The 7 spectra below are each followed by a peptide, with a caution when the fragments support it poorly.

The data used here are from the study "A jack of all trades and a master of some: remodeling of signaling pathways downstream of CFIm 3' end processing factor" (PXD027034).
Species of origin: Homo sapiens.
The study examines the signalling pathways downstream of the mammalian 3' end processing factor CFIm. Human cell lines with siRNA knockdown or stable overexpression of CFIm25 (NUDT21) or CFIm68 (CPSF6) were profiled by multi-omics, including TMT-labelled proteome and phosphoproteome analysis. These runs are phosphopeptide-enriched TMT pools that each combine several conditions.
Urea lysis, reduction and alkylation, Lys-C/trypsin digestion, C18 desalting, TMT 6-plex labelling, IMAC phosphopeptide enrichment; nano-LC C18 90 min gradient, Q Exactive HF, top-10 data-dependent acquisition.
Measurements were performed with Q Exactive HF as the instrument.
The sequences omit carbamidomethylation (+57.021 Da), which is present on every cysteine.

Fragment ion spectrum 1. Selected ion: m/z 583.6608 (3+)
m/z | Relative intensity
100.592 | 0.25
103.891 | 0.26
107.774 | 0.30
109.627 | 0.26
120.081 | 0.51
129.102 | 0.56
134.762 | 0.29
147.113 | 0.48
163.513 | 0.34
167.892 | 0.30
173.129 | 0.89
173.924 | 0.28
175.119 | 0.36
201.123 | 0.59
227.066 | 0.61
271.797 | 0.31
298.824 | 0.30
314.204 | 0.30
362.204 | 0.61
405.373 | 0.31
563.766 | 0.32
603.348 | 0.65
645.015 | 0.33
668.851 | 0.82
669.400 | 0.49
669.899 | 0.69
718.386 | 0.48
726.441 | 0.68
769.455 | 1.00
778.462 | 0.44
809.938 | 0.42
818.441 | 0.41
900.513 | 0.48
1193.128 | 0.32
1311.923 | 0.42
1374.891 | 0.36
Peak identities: 147.113 -> y1; 362.204 -> y4; 603.348 -> y6; 900.513 -> y9; 668.851 -> y12^2; 718.386 -> y13^2; 818.441 -> y15^2; 201.123 -> b2; 314.204 -> b3; 129.102 -> y1-18; 669.400 -> y13-98^2; 769.455 -> y15-98^2; 809.938 -> y15-17^2; 173.129 -> a2; 669.899 -> y13-98^2 iso1
Peptide: LSLVIRS[Phospho]PSLLQSGAK
Match probability: 95%
Competing matches: nothing close
Mods: phosphorylation on S7
Order not shown by the fragments: I5-S7, P8-L10, L11-Q12, S13-A15

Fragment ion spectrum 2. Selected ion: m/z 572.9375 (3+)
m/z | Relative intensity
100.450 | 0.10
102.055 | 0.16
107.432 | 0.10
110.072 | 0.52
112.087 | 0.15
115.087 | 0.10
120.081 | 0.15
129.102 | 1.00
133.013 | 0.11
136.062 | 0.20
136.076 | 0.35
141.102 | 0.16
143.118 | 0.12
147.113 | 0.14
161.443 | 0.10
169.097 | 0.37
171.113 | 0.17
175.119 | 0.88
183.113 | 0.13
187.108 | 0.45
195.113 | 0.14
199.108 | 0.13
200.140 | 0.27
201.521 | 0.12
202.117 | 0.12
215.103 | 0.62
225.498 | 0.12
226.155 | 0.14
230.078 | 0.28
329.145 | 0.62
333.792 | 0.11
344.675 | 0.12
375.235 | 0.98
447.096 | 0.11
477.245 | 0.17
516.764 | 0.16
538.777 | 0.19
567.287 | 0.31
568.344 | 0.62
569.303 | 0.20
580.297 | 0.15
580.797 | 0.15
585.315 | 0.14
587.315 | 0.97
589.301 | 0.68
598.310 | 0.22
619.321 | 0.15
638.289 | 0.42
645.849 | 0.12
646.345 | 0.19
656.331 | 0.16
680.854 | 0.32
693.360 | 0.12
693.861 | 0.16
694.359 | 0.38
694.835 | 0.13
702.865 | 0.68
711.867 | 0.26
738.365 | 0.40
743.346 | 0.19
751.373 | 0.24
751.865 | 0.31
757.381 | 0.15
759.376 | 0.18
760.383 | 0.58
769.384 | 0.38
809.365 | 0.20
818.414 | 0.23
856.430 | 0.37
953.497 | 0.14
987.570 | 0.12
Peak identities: 175.119 -> y1; 375.235 -> y3; 587.315 -> y5; 638.289 -> y10^2; 694.835 -> y11^2; 809.365 -> y13^2; 215.103 -> b2; 329.145 -> b3; 569.303 -> y5-18; 656.331 -> y6-98; 757.381 -> y7-98; 538.777 -> y9-98^2; 589.301 -> y10-98^2; 645.849 -> y11-98^2; 702.865 -> y12-98^2; 743.346 -> y12-17^2; 760.383 -> y13-98^2; 516.764 -> b9-98^2; 187.108 -> a2; 230.078 -> int(DN); 112.087 -> imm. R-17; 136.076 -> imm. Y; 646.345 -> y11-98^2 iso1
Peptide: VDNLTYRTS[Phospho]PDSLR
Match probability: 95%
Competing matches: VDNLTYRT[Phospho]SPDSLR (confidence 5%)
Localization is not certain.
Mods: phosphorylation on S9
Order not shown by the fragments: T5-S9, P10-D11, S12-L13

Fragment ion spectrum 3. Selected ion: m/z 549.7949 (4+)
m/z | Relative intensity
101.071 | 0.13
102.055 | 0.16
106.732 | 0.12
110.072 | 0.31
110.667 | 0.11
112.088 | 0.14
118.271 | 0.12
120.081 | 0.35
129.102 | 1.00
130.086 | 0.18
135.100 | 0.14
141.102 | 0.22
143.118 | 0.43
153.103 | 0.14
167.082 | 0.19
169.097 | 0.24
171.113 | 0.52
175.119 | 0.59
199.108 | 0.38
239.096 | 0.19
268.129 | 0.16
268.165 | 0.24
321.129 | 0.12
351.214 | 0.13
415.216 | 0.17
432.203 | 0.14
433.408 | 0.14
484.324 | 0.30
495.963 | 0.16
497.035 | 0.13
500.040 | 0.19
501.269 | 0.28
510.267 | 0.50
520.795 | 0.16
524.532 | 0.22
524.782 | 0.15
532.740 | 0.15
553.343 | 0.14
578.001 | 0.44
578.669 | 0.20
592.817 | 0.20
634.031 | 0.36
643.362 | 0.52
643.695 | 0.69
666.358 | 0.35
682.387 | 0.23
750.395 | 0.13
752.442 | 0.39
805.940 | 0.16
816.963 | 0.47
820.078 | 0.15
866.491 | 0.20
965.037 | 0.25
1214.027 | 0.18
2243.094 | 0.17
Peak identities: -
Peptide: no reliable match

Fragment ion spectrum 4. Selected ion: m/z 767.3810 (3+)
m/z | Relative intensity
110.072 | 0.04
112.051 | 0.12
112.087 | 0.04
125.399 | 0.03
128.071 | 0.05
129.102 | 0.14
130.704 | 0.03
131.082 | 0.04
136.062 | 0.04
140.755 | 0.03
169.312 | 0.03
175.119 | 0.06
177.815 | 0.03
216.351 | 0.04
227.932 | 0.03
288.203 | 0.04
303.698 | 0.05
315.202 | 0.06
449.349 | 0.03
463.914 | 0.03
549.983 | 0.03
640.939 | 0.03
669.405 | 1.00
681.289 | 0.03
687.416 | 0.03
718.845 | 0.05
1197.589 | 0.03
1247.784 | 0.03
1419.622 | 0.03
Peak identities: -
Peptide: unidentified

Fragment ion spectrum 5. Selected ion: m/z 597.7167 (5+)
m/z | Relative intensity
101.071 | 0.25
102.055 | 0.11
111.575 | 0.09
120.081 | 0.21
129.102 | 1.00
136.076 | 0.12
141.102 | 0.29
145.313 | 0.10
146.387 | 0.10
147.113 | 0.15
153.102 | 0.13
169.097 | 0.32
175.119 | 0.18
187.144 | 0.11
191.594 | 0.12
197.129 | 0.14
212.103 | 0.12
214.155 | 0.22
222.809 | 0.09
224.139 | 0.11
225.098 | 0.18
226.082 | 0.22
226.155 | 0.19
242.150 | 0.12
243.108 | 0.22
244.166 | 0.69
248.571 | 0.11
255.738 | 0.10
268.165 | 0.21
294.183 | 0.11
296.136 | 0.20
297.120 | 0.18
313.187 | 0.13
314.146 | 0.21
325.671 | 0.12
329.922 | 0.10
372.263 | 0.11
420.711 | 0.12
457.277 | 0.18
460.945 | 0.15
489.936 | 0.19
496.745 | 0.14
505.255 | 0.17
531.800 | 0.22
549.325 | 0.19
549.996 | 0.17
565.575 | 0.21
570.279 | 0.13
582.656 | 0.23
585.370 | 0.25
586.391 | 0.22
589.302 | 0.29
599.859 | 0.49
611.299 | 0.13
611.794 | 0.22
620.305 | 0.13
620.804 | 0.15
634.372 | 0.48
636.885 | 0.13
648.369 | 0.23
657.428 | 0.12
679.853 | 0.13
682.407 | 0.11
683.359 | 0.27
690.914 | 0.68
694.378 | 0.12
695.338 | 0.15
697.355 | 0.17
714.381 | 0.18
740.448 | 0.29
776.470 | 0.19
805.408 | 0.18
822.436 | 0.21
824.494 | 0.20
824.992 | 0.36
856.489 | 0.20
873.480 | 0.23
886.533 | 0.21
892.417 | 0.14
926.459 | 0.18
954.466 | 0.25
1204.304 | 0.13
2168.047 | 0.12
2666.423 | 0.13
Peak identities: -
Peptide: unidentified

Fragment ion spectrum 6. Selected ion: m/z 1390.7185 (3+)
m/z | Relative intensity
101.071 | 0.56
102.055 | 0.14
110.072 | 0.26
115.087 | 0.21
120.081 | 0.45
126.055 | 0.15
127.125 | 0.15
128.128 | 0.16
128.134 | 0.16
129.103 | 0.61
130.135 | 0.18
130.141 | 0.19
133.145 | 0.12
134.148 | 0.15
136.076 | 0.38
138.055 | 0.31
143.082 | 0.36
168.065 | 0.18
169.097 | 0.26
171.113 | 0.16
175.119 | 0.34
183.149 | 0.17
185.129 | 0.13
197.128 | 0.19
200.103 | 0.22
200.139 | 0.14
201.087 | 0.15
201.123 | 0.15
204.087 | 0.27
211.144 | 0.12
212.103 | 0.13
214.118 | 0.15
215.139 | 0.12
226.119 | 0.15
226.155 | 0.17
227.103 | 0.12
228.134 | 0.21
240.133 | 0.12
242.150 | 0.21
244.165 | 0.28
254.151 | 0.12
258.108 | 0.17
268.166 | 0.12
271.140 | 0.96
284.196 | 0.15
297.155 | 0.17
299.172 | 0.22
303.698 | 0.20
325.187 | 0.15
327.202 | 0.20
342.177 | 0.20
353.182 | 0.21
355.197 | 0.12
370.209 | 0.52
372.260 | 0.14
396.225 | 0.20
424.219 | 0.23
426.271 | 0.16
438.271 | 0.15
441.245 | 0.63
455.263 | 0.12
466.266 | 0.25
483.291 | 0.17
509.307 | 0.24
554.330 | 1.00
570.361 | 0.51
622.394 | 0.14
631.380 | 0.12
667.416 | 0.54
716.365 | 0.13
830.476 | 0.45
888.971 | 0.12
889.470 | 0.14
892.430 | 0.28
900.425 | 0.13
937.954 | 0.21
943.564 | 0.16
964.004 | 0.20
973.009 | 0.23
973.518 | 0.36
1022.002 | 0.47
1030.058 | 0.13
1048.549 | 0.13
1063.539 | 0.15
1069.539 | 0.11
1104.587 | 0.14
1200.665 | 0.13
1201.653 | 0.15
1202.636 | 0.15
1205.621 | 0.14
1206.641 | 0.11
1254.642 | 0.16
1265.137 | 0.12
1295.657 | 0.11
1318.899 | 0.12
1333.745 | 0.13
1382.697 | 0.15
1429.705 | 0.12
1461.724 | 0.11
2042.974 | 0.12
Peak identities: -
Peptide: unidentified

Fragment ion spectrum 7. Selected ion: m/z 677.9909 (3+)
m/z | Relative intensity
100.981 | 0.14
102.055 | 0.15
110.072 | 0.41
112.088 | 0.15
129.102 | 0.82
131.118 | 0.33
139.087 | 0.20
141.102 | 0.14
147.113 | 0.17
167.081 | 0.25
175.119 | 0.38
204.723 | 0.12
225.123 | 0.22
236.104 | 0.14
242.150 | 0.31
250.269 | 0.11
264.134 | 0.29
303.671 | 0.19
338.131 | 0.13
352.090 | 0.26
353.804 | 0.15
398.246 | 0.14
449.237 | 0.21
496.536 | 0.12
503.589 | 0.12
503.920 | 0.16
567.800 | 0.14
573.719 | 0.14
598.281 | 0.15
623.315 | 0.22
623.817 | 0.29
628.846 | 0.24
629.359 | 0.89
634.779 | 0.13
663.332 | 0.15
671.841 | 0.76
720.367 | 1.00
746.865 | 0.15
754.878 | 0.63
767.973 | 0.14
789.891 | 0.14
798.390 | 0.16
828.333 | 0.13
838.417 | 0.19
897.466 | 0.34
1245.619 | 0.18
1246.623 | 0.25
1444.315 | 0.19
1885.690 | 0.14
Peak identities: 175.119 -> y1; 897.466 -> y7; 449.237 -> y7^2; 1245.619 -> y10; 623.315 -> y10^2; 671.841 -> y11^2; 720.367 -> y12^2; 242.150 -> b2; 663.332 -> y11-17^2; 754.878 -> y13-98^2; 798.390 -> y14-98^2; 225.123 -> b2-17; 352.090 -> int(PSS[Phospho]); 110.072 -> imm. H; 112.088 -> imm. R-17; 623.817 -> y10^2 iso1; 1246.623 -> y10 iso1
Peptide: IQPSS[Phospho]PPPNHPNNHLFR
Match probability: 95%
Competing matches: nothing close
Mods: phosphorylation on S5
Order not shown by the fragments: I1-Q2, P3-S5, P8-H10, P11-F16